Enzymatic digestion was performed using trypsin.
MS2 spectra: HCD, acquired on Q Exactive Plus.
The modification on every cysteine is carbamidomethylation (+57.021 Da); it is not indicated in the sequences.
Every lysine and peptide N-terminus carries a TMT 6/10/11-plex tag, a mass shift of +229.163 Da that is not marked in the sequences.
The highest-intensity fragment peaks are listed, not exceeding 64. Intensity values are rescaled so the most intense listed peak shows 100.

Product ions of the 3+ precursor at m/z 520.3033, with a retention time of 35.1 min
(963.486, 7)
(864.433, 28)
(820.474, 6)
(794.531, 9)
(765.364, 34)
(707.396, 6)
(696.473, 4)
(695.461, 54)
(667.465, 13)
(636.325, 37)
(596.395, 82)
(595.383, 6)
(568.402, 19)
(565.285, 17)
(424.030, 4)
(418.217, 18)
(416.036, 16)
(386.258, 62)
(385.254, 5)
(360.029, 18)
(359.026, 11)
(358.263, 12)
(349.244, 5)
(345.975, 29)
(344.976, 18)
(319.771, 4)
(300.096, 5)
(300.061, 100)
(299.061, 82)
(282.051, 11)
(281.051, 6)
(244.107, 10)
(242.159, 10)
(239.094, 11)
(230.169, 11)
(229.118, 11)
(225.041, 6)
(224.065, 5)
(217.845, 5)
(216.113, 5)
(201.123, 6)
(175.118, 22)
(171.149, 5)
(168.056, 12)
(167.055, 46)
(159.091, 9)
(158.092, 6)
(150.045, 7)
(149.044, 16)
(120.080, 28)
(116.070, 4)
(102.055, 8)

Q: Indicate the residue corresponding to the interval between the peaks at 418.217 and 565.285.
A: The two peaks differ by 147.068; this matches phenylalanine (F), residue mass 147.068.

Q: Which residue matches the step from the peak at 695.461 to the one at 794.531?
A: The interval measures 99.070 and matches valine (V), residue mass 99.068.

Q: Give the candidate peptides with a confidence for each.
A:
1. GVPLVVEAFGWR - almost certain

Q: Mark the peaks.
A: 175.118 -> y1 | 418.217 -> y3 | 565.285 -> y4 | 636.325 -> y5 | 765.364 -> y6 | 864.433 -> y7 | 386.258 -> b2 | 596.395 -> b4 | 695.461 -> b5 | 794.531 -> b6 | 158.092 -> y1-NH3 | 358.263 -> a2 | 568.402 -> a4 | 667.465 -> a5 | 201.123 -> int(VE-CO) | 216.113 -> int(GW-CO) | 229.118 -> int(VE) | 244.107 -> int(GW) | 102.055 -> immonium E | 120.080 -> immonium F | 159.091 -> immonium W | 230.169 -> whole tag

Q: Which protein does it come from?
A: Phosphoenolpyruvate carboxykinase [GTP], mitochondrial (PCK2, P21642), residues 459 to 470.

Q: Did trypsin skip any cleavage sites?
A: No missed sites.

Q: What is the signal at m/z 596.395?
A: Peak at m/z 596.395, assigned b4: the first 4 residues (GVPL), charge 1+.

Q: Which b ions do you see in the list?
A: b2, b4, b5 and b6.